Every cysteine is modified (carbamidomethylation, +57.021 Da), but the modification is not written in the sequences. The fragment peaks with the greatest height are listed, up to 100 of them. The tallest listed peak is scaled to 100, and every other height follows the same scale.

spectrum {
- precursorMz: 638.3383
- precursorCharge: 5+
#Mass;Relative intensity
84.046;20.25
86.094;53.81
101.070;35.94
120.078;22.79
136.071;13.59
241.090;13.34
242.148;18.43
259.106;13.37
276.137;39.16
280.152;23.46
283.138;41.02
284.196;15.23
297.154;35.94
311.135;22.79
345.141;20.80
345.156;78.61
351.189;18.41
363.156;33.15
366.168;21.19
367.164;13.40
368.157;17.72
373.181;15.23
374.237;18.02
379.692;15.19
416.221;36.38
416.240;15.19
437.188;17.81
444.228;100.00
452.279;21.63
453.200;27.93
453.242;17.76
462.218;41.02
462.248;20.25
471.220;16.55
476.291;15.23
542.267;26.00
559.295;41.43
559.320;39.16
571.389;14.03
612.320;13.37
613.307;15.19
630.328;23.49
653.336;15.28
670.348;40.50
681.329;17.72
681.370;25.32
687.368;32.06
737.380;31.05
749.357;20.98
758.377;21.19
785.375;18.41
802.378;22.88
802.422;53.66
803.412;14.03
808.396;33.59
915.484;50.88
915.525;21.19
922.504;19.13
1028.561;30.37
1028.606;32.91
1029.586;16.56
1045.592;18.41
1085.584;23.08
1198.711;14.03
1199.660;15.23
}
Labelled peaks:
  374.24 y3+ +LNK
  559.32 y5+ +GQ
  687.37 y6+ +Q
  915.48 y8+ +LD
  1028.56 y9+ +L
  276.14 b2+ +FQ
  559.30 b5+ +SVP
  630.33 b6+ +A
  758.38 b7+ +Q
  670.35 y6-NH3+
  785.38 y7-NH3+
  259.11 b2-NH3+
  345.16 b3-H2O+
  444.23 b4-H2O+
  542.27 b5-NH3+
  612.32 b6-H2O+
  613.31 b6-NH3+
  283.14 internal QPG
  284.20 internal GIL
  297.15 internal PAQ
  368.16 internal YFG
  471.22 internal PGQTS
  86.09 imm. L/I
  101.07 imm. Q
  120.08 imm. F
Candidate sequences:
- FQSVPAQPGQTSPLLQYFGILLDQGQLNK - 0.90
Cleavages seen: 9 of 28 | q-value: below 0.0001 | Protein: Clathrin heavy chain 1 (CLTC, Q00610) | Position in protein: 401-429 | Observed mass: 3186.655 Da

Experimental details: The sample under study is from Homo sapiens. Conditions of this sample: material: induced pluripotent stem cells; strain: 32R1-P32. Enzymatic digestion was performed using trypsin. The mass spectrometer used for acquisition was TripleTOF 5600.